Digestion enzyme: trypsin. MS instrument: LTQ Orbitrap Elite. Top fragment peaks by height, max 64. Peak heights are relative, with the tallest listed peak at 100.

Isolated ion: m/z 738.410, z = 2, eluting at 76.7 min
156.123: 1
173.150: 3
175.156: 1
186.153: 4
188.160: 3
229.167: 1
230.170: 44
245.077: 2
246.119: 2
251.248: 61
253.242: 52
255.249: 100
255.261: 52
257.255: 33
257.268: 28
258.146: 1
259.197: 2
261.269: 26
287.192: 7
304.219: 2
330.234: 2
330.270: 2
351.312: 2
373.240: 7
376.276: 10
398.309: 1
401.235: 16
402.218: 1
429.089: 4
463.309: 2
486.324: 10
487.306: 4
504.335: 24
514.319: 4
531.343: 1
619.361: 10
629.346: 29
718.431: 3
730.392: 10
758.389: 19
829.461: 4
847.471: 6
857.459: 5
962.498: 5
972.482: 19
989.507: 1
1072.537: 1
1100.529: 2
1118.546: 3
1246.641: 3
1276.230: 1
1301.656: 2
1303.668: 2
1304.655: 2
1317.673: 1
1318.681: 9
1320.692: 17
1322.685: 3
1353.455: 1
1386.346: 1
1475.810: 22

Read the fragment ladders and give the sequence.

Precursor: m/z 738.410; charge: 2+; neutral mass: 1474.805 Da.

From a start of water plus a proton (19.018), the y ions read from the C-terminal end:
y1 376.276: +357.258 = K(+229.16)
y2 504.335: +128.059 = Q
y3 619.361: +115.026 = D
y4 718.431: +99.070 = V
y5 847.471: +129.040 = E
y6 962.498: +115.027 = D
How far from the last y ion to MH+? 513.31 = a gap that may be Q + R, after taking off the terminal +229.16 (this step gives no order)

b-ion ladder, read starting at the N-terminus, from a single proton (1.007):
b1 287.192: +286.185 = G with the terminal +229.16
b2 401.235: +114.043 = N
b3 514.319: +113.084 = L/I
b4 629.346: +115.027 = D
b5 758.389: +129.043 = E
b6 857.459: +99.070 = V
b7 972.482: +115.023 = D
Final b -> MH+ less water: 485.32 = a gap that may be K(+229.16) + Q (this step gives no order)

Sequence matched: [TMT6plex]-GNIDEVDQK[TMT6plex] (theoretical mass 1474.803 Da). Caveat: nothing in these steps tells L from I.

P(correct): 0.99
Ion assignments:
cleaved tag: 230.170
a1+: 259.197
b1+: 287.192
a2+: 373.240
y1+: 376.276
b2+: 401.235
a3+: 486.324
y2-NH3+: 487.306
y2+: 504.335
b3+: 514.319
y3+: 619.361
b4+: 629.346
y4+: 718.431
a5+: 730.392
b5+: 758.389
y5-H2O+: 829.461
y5+: 847.471
b6+: 857.459
y6+: 962.498
b7+: 972.482
precursor+: 1475.810